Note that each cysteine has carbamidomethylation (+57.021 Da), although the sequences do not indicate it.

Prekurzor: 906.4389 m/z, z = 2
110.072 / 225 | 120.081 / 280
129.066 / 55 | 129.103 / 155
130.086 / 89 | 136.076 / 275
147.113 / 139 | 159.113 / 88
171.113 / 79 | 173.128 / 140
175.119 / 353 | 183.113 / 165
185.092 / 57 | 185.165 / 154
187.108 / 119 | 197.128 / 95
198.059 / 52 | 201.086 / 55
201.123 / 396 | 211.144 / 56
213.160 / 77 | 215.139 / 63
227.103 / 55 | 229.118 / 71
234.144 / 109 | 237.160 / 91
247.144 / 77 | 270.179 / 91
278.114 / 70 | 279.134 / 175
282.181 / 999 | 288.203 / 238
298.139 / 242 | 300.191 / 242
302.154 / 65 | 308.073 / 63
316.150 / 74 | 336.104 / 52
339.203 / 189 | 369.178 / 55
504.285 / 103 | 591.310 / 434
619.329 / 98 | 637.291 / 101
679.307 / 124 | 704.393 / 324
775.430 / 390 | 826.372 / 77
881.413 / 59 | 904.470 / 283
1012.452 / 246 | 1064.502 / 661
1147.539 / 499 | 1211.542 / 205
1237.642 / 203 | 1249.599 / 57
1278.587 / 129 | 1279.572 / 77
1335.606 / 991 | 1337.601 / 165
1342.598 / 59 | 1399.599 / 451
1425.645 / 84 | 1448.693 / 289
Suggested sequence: ISVLGMM[Oxidation]CEALSSELR (prob. 98%)
Monoisotopic mass: 1810.8627 Da
Mass error: +0.3 ppm
Share of listed intensity explained: 66%
Precursor neutral mass: 1810.863 Da
Residues whose order the peaks leave open: I1-S2, G5-M6, S12-E14
Peak annotations: y1 = 175.119, y2 = 288.203, y5 = 591.310, y6 = 704.393, y7 = 775.430, y8 = 904.470, y9 = 1064.502, y10 = 1211.542, y12 = 1399.599, b2 = 201.123, b3 = 300.191, y10-CH4SO = 1147.539, y11-CH4SO = 1278.587, y12-CH4SO = 1335.606, y13-CH4SO = 1448.693, b2-H2O = 183.113, b3-H2O = 282.181, a2 = 173.128, internal SV-CO = 159.113, internal LG = 171.113, internal VL-CO = 185.165, internal SV = 187.108, internal EA = 201.086, internal VL = 213.160, internal VLG = 270.179, internal LGM = 302.154, internal M[Oxidation]C = 308.073, internal GMM[Oxidation] = 336.104

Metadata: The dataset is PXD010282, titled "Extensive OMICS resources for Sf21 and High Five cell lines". The study's record names Spodoptera frugiperda and Trichoplusia ni. Recorded for this sample: strain: Sf21; material: cells; extract: tryptic peptides, high pH reversed-phase prefractionated; method: MaxQuant Andromeda peak list, HCD FTMS. The digestion used trypsin. Fragment peaks have been charge-reduced to 1+ wherever their charge could be determined.